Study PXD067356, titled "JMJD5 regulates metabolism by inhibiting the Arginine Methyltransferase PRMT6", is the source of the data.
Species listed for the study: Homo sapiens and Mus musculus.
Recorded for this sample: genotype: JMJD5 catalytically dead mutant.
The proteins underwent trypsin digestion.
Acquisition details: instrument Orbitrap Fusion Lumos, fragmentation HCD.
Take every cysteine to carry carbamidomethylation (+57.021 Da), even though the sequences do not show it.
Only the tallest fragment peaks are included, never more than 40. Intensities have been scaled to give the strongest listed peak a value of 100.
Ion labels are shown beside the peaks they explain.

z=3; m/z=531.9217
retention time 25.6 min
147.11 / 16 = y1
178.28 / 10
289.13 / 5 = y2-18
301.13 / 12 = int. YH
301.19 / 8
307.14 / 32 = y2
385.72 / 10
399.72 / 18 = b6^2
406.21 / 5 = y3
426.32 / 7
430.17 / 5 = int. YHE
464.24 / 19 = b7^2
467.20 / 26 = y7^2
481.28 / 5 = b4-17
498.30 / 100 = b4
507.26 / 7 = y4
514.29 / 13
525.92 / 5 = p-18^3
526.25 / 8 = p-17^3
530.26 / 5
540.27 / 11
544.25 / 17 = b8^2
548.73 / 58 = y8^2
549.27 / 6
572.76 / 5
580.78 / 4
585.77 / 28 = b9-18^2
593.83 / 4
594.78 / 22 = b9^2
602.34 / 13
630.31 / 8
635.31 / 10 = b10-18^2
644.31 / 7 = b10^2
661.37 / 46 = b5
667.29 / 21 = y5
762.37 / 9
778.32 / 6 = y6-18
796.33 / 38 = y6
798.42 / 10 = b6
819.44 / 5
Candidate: RLLDYHECTVCK, probability 99%
Mods: only the fixed ones
Theoretical neutral mass: 1592.7439 Da
Mass error: -0.4 ppm
Explained intensity: 82%
Backbone bonds with an ion: 8 of 11